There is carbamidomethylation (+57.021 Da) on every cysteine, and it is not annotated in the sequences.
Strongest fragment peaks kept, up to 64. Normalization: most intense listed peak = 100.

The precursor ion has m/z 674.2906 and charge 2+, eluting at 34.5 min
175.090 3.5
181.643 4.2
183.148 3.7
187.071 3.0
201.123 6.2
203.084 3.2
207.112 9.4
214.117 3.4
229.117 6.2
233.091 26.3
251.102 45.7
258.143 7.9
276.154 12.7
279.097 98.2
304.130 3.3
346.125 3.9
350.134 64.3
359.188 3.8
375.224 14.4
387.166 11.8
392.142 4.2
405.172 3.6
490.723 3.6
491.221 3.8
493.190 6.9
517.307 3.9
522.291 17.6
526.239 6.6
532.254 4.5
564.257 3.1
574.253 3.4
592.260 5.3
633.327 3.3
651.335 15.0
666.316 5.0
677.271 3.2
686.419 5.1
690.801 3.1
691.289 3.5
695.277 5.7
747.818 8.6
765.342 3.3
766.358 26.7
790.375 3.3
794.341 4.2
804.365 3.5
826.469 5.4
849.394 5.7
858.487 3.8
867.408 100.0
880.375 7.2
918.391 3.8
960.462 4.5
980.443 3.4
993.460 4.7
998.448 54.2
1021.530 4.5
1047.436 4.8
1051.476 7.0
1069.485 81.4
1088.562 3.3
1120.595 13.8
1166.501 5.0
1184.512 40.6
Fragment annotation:
m/z 175.090: int AM-CO
m/z 187.071: int DA
m/z 201.123: int VE-CO
m/z 203.084: int AM
m/z 229.117: int VE
m/z 251.102: a2
m/z 258.143: y2-H2O
m/z 276.154: y2
m/z 279.097: b2
m/z 304.130: int AMT
m/z 346.125: int TDE
m/z 350.134: b3
m/z 375.224: y3
m/z 392.142: int DEF
m/z 490.723: y8-H2O++
m/z 491.221: y8-H2O++ isotope
m/z 493.190: int TDEF
m/z 522.291: y4
m/z 526.239: y9-H2O++
m/z 633.327: y5-H2O
m/z 651.335: y5
m/z 766.358: y6
m/z 849.394: y7-H2O
m/z 867.408: y7
m/z 980.443: y8-H2O
m/z 998.448: y8
m/z 1051.476: y9-H2O
m/z 1069.485: y9
m/z 1166.501: y10-H2O
m/z 1184.512: y10
Putative peptide: YDAMTDEFVEK, probability 0.99
Error: -2.5 ppm | Matched intensity: 78% | Protein's organism: Saccharomyces cerevisiae | Order not shown by the fragments: E10-K11

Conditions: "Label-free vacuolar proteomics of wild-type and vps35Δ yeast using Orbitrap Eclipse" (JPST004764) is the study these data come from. Sample organism: Saccharomyces cerevisiae. Experimental condition: strain: BY4741; material: isolated vacuoles; genotype: vps35 deletion; time: stationary phase. Proteolysis: trypsin. These are HCD spectra acquired on Orbitrap Eclipse.